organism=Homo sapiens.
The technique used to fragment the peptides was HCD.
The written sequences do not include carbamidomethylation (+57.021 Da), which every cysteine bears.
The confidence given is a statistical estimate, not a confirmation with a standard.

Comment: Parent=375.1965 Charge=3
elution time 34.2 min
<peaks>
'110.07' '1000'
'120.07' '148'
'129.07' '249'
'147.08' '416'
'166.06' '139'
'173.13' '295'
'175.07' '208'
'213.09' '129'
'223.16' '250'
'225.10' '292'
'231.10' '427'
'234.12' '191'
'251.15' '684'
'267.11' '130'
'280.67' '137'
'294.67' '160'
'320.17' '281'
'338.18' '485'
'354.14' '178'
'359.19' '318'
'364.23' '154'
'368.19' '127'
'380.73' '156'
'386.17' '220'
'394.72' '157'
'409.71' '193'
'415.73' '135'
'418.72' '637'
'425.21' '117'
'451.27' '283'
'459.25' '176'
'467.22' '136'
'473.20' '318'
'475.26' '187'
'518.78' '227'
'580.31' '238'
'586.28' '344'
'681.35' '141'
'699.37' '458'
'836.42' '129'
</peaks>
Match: SSLHLLSHET
Assignment confidence: secure
PTMs: none
Elemental formula: C48H78N14O17
Precursor neutral mass: 1122.568 Da
Order not shown by the fragments: H8-E9
Assignments: immonium H 110.07, y1 120.07, a2 147.08, b2 175.07, int LH-CO 223.16, int SH 225.10, y2-H2O 231.10, int LH 251.15, int HE 267.11, int SLH-H2O 320.17, int SLH 338.18, int SHE 354.14, int LHL 364.23, y3 386.17, y7-H2O 2+ 409.71, y7 2+ 418.72, b4 425.21, int SLHL 451.27, int LSHE 467.22, y4 473.20, y8 2+ 475.26, y9 2+ 518.78, y5 586.28, y6-H2O 681.35, y6 699.37, y7 836.42